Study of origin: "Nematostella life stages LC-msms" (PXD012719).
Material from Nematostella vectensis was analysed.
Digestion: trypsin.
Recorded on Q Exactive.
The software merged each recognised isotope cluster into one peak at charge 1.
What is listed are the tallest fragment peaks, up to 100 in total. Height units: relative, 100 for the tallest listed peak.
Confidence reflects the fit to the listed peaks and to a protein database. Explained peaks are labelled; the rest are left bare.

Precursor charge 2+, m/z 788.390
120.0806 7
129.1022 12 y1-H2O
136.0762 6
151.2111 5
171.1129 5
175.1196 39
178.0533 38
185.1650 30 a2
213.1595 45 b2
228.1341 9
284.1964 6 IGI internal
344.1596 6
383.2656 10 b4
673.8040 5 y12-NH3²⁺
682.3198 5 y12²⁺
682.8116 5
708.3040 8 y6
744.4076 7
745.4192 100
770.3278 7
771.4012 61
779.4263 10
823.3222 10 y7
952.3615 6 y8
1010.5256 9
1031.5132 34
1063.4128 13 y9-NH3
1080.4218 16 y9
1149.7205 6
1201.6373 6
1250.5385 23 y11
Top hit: IVIGIQEDC[Carbamidomethyl]ENTGK (0.99)
Modified residues: carbamidomethylation on C9
Share of listed intensity explained: 34%
Bond coverage: 7 of 13
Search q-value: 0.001
From protein: UBR-type domain-containing protein (NEMVEDRAFT_v1g164322, A7RYW6)
Species: Nematostella vectensis
Order not shown by the fragments: I1-V2, C9-K14